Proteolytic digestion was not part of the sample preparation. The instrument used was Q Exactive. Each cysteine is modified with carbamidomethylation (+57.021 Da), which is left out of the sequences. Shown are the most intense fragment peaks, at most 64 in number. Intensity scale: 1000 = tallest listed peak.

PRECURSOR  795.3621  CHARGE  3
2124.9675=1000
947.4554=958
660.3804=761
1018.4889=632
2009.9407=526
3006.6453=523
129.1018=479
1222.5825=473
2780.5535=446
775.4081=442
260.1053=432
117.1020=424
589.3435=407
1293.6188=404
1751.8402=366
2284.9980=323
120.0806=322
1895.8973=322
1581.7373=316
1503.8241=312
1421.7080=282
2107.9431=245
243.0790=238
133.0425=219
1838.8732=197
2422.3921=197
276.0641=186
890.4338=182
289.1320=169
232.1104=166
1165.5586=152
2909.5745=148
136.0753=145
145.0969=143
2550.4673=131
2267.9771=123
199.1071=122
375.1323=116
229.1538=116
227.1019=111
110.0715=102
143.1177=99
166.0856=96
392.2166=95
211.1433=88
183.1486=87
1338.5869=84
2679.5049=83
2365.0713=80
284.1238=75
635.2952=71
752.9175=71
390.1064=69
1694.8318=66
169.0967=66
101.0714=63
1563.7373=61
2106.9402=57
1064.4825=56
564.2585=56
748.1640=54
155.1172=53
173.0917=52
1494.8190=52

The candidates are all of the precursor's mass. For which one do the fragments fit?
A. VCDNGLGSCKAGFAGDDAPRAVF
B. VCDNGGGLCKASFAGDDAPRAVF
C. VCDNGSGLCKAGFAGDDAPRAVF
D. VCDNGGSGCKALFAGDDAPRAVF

C (VCDNGSGLCKAGFAGDDAPRAVF). Matching b and y ions: 19 for A, 15 for B, 21 for C and 16 for D.

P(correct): 99%
Fragment annotation: 166.0856 -> y1 +F, 589.3435 -> y5, 660.3804 -> y6 +A, 775.4081 -> y7 +D, 890.4338 -> y8 +D, 947.4554 -> y9 +G, 1018.4889 -> y10 +A, 1165.5586 -> y11 +F, 1222.5825 -> y12 +G, 1293.6188 -> y13 +A, 1421.7080 -> y14 +K, 1581.7373 -> y15 +C, 1694.8318 -> y16 +L, 1751.8402 -> y17 +G, 1838.8732 -> y18 +S, 1895.8973 -> y19 +G, 2009.9407 -> y20 +N, 2124.9675 -> y21 +D, 2284.9980 -> y22 +C, 260.1053 -> b2 +VC, 375.1323 -> b3 +D, 1563.7373 -> y15-H2O, 2106.9402 -> y21-H2O, 2107.9431 -> y21-NH3, 2267.9771 -> y22-NH3, 232.1104 -> a2, 169.0967 -> internal AP, 276.0641 -> internal CD, 284.1238 -> internal DAP, 289.1320 -> internal CK, 390.1064 -> internal CDN, 120.0806 -> imm(F), 133.0425 -> imm(C(cam))